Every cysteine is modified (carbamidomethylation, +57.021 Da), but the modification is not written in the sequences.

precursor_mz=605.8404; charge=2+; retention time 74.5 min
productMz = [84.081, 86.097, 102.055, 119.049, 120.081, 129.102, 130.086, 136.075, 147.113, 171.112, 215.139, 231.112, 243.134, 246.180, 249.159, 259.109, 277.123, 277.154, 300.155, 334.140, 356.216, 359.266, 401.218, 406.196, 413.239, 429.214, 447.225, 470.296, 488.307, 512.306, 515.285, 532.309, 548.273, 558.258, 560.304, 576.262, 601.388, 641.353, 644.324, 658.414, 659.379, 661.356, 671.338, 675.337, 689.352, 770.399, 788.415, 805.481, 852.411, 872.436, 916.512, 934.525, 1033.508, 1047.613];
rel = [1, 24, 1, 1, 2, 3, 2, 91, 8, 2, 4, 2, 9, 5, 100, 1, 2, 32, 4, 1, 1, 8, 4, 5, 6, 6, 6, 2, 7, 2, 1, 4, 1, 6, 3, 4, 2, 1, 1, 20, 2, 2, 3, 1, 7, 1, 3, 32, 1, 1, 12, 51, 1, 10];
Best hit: YLEFGLELVK, probability 0.99
Formula: C59H91N11O16; Calculated monoisotopic mass: 1209.6645 Da; Source protein: alpha-1,2-Mannosidase (SMACR_03884, A0A8S8ZS51); Protein positions: 390-399; Protein's organism: Sordaria macrospora; Observed mass: 1209.666 Da; Order not fixed by the main ion series: none
Identified fragments:
84.081 → Imm-K-NH3
86.097 → Imm-L/I
102.055 → Imm-E
120.081 → Imm-F
129.102 → y(1)-H2O
130.086 → y(1)-NH3
136.075 → Imm-Y
147.113 → y(1)
171.112 → int. GL
215.139 → int. LE-CO
243.134 → int. LE
246.180 → y(2)
249.159 → a(2)
277.154 → b(2)
300.155 → int. GLE
334.140 → int. EFG
356.216 → int. LEL
359.266 → y(3)
406.196 → b(3)
413.239 → int. GLEL
447.225 → int. LEFG
470.296 → y(4)-H2O
488.307 → y(4)
601.388 → y(5)
658.414 → y(6)
805.481 → y(7)
852.411 → b(7)
916.512 → y(8)-H2O
934.525 → y(8)
1047.613 → y(9)

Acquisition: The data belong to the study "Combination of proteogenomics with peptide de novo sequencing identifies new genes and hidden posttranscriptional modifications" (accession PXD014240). The origin of the sample is Sordaria macrospora. Recorded for this sample: strain: R19027 (wild type); genotype: wild type; genome: PRJNA391581; material: mycelium; time: 7 days; medium: BMM liquid medium; method: trypsin digestion, pH 8. Digestion: trypsin.